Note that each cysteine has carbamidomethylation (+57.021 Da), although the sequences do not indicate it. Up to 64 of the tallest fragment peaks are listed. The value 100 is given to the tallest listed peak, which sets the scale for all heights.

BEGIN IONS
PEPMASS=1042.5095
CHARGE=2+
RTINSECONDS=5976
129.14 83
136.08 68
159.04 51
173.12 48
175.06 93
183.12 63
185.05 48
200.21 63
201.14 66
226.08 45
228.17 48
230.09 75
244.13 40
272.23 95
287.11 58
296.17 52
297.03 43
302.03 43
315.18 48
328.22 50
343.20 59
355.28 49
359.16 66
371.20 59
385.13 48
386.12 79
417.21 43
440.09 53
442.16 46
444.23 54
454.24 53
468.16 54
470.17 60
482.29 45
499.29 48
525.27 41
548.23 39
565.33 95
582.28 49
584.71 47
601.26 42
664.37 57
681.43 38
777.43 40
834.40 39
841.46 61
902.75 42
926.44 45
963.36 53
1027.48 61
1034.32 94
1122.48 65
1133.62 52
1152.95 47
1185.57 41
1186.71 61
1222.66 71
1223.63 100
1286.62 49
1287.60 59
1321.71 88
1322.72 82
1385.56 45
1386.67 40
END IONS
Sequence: VTINDGVVTSAWTEAAM(ox)FR (confidence 0.90)
Modifications: oxidation on M17; Formula: C91H142N24O30S; Calculated monoisotopic mass: 2083.0044 Da; Precursor error: +0.0 ppm; Matched intensity: 22%; From protein: Hydrogenase-2, large subunit (hybC, A0QUM7); Protein's organism: Mycolicibacterium smegmatis; Observed mass: 2083.004 Da; Residues the ladder does not order: V1-T2, I3-V7, S10-A11, T13-F18
Peak assignments: {"Imm-W": 159.04, "a2": 173.12, "y1": 175.06, "b2-H2O": 183.12, "b2": 201.14, "b3-H2O": 296.17, "b5-H2O": 525.27, "b6-H2O": 582.28, "b7-H2O": 681.43, "y7": 841.46, "y8": 1027.48, "y10": 1185.57, "y11": 1286.62, "y12": 1385.56, "y12 isotope": 1386.67}

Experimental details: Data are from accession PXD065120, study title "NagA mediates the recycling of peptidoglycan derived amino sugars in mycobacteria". Organism of origin: Mycolicibacterium smegmatis. Experimental condition: material: whole cells; medium: Middlebrook 7H9; time: mid-exponential phase (OD600 0.8); genotype: nagA deletion mutant. The proteins were cleaved with trypsin. Instrument of acquisition: Orbitrap Fusion. Fragments were measured at unit resolution, so match them within 0.5 m/z.